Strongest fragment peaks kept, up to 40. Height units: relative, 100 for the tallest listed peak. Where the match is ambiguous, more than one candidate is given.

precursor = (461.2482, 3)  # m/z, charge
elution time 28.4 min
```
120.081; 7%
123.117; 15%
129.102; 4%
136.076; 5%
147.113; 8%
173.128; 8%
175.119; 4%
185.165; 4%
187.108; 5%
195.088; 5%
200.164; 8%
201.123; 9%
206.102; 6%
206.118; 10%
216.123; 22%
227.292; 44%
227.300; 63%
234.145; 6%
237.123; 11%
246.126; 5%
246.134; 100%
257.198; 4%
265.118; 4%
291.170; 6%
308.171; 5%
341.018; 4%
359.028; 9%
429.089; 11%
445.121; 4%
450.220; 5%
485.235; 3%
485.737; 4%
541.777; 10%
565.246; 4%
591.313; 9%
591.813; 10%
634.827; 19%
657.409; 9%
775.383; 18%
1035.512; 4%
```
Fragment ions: {"147.11": "y1", "234.15": "y2", "450.22": "y4", "565.25": "y5", "775.38": "y7", "485.24": "y9^2", "541.78": "y10^2", "591.31": "y11^2", "634.83": "y12^2", "201.12": "b2", "129.10": "y1-H2O", "173.13": "a2", "308.17": "internal-IGH", "485.74": "y9^2 13C", "591.81": "y11^2 13C"}
Proposed sequence: LSVIGHPIDSESK, 0.99
PTMs: none
Chemical formula: C60H100N16O21
Theoretical neutral mass: 1380.7249 Da
Mass error: -1.5 ppm
Share of listed intensity explained: 25%
From protein: Versican core protein (VCAN, P13611)
Location: 1340-1352

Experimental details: Taxon: Homo sapiens. Proteolytic enzyme: trypsin. MS2 spectra: HCD, acquired on Orbitrap Exploris 480.